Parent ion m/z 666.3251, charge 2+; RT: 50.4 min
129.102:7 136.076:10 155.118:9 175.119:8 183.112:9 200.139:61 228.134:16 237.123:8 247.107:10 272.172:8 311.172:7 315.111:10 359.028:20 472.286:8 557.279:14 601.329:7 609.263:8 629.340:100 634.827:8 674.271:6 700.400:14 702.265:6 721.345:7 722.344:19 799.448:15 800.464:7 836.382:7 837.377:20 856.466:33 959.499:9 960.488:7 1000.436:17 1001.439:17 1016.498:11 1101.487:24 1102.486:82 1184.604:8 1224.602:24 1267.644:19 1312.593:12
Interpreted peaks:
- y1, 175.119
- y4, 472.286
- y5, 601.329
- y6, 700.400
- y8, 959.499
- y10, 1184.604
Matches:
#1 M[+15.9949]PQC[+57.0215]VVESPLR, 90%
Molecular formula: C55H94N16O18S2
Monoisotopic mass: 1330.6373 Da
Mass error: -1.3 ppm
Explained intensity: 8%
Backbone bonds with an ion: 6 of 10
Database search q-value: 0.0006
Organism: Drosophila melanogaster
Order not shown by the fragments: P2-Q3, C4-V5, S8-L10
Likely co-fragmented peptide: C[+57.0215]GPC[+57.0215]GGIPPYPR, charge 2, m/z 665.80; its peaks: y2 272.172, b3 315.111, y5 629.340, b7 702.265, y7 799.448, y8 856.466, y9 1016.498

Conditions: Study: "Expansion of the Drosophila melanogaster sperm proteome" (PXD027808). Taxon: Drosophila melanogaster. Conditions of this sample: strain: w1118; material: sperm from seminal vesicles; time: 7 days old; medium: cornmeal medium. Proteins were proteolysed with trypsin. Spectrometer: Q Exactive.